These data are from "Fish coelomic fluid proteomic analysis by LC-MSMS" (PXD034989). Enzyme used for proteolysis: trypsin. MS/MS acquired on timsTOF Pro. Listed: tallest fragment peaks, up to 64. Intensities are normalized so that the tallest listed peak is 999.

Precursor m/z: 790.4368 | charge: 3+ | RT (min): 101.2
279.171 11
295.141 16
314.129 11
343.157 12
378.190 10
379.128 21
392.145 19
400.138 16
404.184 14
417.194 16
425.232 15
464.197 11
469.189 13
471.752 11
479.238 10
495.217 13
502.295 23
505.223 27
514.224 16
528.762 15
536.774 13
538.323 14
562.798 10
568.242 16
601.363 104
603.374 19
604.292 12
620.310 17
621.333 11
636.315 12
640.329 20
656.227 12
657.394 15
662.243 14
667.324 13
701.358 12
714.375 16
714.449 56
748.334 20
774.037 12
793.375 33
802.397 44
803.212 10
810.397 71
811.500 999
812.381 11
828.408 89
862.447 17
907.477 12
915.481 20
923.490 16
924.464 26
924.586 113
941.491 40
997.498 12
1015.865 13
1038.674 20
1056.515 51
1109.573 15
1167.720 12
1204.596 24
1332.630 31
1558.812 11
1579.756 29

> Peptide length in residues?
Length: 21 residues.

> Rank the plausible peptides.
STIDNPTVIDFELLPLVDLVR
Confidence: confident, 99%
Not ruled out: n/a

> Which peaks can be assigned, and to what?
502.295 (y4); 601.363 (y5); 714.449 (y6); 811.500 (y7); 924.586 (y8); 657.394 (y11²⁺); 417.194 (b4); 828.408 (b8); 941.491 (b9); 1056.515 (b10); 1332.630 (b12); 1558.812 (b14); 810.397 (b8-H2O); 923.490 (b9-H2O); 924.464 (b9-NH3); 343.157 (internal IDN); 392.145 (internal DFE); 538.323 (internal PLVDL)